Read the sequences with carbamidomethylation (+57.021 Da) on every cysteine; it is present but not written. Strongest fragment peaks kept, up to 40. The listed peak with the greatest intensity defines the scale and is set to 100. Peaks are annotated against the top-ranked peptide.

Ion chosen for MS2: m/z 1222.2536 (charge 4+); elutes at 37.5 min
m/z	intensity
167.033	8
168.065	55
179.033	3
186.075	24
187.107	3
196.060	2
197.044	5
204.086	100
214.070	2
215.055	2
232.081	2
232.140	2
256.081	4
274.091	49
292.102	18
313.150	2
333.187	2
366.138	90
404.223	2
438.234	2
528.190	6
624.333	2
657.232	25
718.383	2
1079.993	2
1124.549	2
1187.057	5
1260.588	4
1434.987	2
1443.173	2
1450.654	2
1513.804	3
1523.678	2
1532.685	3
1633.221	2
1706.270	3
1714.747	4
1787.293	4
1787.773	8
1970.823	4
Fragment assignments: 232.14: y2 +GR | 333.19: y3 +T | 404.22: y4 +A | 718.38: y7 +SNL | 1124.55: y10 +CFV | 168.07: oxonium HexNAc-2H2O | 186.08: oxonium HexNAc-H2O | 204.09: oxonium HexNAc | 274.09: oxonium NeuAc-H2O | 292.10: oxonium NeuAc | 366.14: oxonium HexHexNAc | 528.19: oxonium Hex2HexNAc | 657.23: oxonium HexHexNAcNeuAc | 1187.06: Y1(2+) | 1450.65: Y4(2+) | 187.11: internal VS | 313.15: internal TPN
Likeliest peptide: ITPNNN(+2715.96)GTYACFVSNLATGR
Match probability: 0.90
Alternative assignments: n/a
Mods: an N-glycan of composition HexNAc5Hex6Fuc1NeuAc2 on N6 | Chemical formula: C196H313N35O106S | Calculated monoisotopic mass: 4884.9899 Da | Precursor error: -0.9 ppm | Explained intensity: 84% | Bonds covered: 5 of 19 | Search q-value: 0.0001 | Precursor neutral mass: 4884.985 Da | Order taken from the database: I1-A10, C11-V13, S14-L16, G19-R20

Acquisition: Protease: trypsin. Fragmentation: HCD.